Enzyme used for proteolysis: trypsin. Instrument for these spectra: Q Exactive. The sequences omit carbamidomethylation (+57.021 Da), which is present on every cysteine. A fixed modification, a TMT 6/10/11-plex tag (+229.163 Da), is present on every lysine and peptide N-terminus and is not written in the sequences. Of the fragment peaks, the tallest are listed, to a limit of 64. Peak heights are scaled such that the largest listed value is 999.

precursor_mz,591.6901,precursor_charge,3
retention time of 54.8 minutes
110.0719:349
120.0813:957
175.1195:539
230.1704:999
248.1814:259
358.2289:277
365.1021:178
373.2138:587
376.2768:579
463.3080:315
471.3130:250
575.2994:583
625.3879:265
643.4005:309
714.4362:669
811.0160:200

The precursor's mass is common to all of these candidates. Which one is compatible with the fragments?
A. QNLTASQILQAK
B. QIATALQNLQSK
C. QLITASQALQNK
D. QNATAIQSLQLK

The answer is QIATALQNLQSK, option B. How many b and y ions does each candidate match? 2 for A, 6 for B, 3 for C and 2 for D.

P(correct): 99%
Fragment assignments:
376.2768,y1
463.3080,y2
358.2289,b1
471.3130,b2
643.4005,b4
714.4362,b5
625.3879,b4-H2O
230.1704,cleaved tag